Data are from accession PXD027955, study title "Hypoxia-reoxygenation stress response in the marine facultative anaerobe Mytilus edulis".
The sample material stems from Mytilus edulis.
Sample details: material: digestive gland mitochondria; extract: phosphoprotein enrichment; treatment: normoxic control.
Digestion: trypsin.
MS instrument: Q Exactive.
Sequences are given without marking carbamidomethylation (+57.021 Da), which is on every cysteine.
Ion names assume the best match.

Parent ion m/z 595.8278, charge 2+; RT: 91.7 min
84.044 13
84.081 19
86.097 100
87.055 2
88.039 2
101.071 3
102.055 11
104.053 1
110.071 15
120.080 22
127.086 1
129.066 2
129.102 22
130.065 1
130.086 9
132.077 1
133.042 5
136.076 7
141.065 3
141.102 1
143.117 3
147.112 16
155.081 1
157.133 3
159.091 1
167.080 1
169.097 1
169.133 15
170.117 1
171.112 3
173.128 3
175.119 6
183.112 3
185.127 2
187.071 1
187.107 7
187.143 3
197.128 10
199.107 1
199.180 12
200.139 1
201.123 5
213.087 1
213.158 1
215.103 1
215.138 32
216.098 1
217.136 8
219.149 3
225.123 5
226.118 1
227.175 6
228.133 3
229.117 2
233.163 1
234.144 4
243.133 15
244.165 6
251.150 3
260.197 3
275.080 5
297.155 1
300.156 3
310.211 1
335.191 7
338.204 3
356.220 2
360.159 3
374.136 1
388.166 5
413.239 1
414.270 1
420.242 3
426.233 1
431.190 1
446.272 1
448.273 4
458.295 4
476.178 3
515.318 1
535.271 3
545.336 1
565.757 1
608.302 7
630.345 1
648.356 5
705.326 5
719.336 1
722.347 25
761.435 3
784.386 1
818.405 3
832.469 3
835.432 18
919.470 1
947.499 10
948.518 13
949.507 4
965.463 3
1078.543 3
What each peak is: {"147.112": "y1 +K", "234.144": "y2 +S", "335.191": "y3 +T", "448.273": "y4 +L", "608.302": "y5 +C", "722.347": "y6 +N", "835.432": "y7 +L", "948.518": "y8 +L", "243.133": "b2 +EL", "356.220": "b3 +L", "129.102": "y1-H2O", "130.086": "y1-NH3", "705.326": "y6-NH3", "818.405": "y7-NH3", "225.123": "b2-H2O", "338.204": "b3-H2O", "102.055": "a1", "215.138": "a2", "199.180": "int(LL-CO)", "200.139": "int(LN-CO)", "227.175": "int(LL)", "228.133": "int(LN)", "275.080": "int(NC)", "388.166": "int(LNC)", "84.044": "imm. E-H2O", "84.081": "imm. K-NH3", "86.097": "imm. L/I", "87.055": "imm. N", "133.042": "imm. C(cam)"}
Ranking: {"ELLLNCLTSK": "99%"}
PTMs: only the fixed ones | Molecular formula: C51H91N13O17S | Calculated monoisotopic mass: 1189.6377 Da | Precursor mass error: +2.8 ppm | Backbone bonds with an ion: 8 of 9 | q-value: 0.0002 | Measured neutral mass: 1189.641 Da | Order not fixed by the main ion series: E1-L2